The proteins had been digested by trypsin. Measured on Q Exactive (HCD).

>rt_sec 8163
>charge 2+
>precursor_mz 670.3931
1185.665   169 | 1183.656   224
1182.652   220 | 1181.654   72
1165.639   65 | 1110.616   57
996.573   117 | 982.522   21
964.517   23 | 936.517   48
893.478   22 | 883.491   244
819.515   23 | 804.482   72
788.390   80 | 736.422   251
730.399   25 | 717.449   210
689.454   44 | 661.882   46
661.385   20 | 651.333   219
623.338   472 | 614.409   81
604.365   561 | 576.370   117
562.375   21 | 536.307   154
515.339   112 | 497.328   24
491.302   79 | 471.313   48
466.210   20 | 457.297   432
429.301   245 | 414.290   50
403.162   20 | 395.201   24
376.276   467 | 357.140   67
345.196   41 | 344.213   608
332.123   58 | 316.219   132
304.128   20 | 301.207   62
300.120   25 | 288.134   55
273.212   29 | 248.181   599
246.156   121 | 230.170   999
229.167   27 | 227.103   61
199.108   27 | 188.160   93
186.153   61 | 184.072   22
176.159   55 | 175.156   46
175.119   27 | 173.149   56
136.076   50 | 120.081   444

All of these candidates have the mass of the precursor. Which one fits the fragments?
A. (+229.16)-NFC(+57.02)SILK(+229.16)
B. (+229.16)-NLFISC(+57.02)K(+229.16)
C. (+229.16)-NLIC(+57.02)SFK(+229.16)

Best fit: B
Match counts for b and y ions: 4 for A, 12 for B and 7 for C.

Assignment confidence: 99%
What each peak is: [(120.081, "imm(F)"), (230.170, "intact tag"), (316.219, "a1"), (344.213, "b1"), (376.276, "y1"), (429.301, "a2"), (457.297, "b2"), (536.307, "y2"), (576.370, "a3"), (604.365, "b3"), (623.338, "y3"), (661.385, "precursor-H2O++"), (661.882, "precursor-NH3++"), (689.454, "a4"), (717.449, "b4"), (736.422, "y4"), (804.482, "b5"), (883.491, "y5"), (936.517, "a6"), (964.517, "b6"), (996.573, "y6")]